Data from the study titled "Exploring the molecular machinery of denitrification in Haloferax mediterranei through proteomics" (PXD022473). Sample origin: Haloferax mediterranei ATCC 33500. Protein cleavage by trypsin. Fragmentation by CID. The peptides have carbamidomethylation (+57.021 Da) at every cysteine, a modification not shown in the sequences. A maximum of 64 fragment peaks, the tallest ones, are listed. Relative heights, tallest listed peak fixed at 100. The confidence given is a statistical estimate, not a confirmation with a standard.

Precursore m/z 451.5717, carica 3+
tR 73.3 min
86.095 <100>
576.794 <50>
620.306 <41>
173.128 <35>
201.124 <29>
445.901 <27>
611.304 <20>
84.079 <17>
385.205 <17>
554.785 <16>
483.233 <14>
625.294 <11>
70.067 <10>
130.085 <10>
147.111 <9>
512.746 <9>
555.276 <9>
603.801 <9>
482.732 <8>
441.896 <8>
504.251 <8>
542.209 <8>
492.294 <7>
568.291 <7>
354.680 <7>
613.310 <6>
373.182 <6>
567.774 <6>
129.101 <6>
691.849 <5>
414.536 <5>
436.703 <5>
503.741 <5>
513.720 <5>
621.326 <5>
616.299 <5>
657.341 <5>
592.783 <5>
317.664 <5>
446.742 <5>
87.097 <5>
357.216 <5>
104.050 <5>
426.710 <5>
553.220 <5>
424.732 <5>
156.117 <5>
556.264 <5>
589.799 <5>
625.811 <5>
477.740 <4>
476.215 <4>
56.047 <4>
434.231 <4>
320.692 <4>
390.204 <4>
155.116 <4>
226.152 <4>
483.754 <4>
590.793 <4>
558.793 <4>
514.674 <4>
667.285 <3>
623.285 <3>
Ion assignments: 86.095 imm L/I, 576.794 y_10++, 620.306 y_11++, 173.128 a_2, 201.124 b_2, 445.901 prec-NH3+++, 611.304 y_11-H2O++, 84.079 imm K-NH3, 385.205 int. SPTV, 70.067 imm P, 130.085 y_1-NH3, 147.111 y_1, 542.209 y_4, 129.101 y_1-H2O, 87.097 imm L/I isotope, 477.740 y_8++
Candidate: LSPTVSIIDIEK, carrying a calcium ion in place of two protons (+37.947 Da) at an undetermined site 25%
Measured neutral mass: 1351.693 Da